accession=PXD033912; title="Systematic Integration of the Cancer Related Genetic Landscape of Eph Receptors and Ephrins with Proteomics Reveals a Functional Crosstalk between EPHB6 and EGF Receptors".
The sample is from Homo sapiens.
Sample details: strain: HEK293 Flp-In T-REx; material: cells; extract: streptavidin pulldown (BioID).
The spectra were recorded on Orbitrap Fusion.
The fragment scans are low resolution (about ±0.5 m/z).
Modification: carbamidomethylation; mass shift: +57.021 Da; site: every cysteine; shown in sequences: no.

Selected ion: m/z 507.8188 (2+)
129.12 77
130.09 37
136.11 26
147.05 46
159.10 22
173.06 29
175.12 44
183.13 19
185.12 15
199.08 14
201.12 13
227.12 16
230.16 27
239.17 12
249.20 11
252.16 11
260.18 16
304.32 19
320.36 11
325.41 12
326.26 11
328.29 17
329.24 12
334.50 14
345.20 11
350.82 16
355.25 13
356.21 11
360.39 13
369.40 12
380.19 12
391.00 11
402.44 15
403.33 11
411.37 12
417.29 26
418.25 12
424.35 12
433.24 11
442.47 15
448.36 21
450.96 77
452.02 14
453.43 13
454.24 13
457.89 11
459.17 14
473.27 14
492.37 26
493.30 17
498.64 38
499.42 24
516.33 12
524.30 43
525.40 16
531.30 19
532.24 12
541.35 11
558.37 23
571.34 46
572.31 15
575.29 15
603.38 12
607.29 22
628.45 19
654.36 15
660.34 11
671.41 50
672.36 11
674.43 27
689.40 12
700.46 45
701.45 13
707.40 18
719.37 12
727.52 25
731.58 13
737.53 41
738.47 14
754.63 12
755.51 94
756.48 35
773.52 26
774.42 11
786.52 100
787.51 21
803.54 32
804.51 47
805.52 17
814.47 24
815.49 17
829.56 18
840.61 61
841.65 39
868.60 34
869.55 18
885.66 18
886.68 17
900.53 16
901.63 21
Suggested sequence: KLISGQ(deam)VLR
How sure: 99%
PTMs: deamidation on Q6
Molecular formula: C45H83N13O13
Monoisotopic mass: 1013.6233 Da
Bond coverage: 7 of 8
Observed mass: 1013.623 Da
Order taken from the database: K1-L2
Assigned peaks: 175.12 (y1), 516.33 (y4), 660.34 (y6), 773.52 (y7), 355.25 (b3), 442.47 (b4), 628.45 (b6), 727.52 (b7), 840.61 (b8), 424.35 (b4-H2O), 498.64 (p-H2O++), 774.42 (y7 isotope), 841.65 (b8 isotope)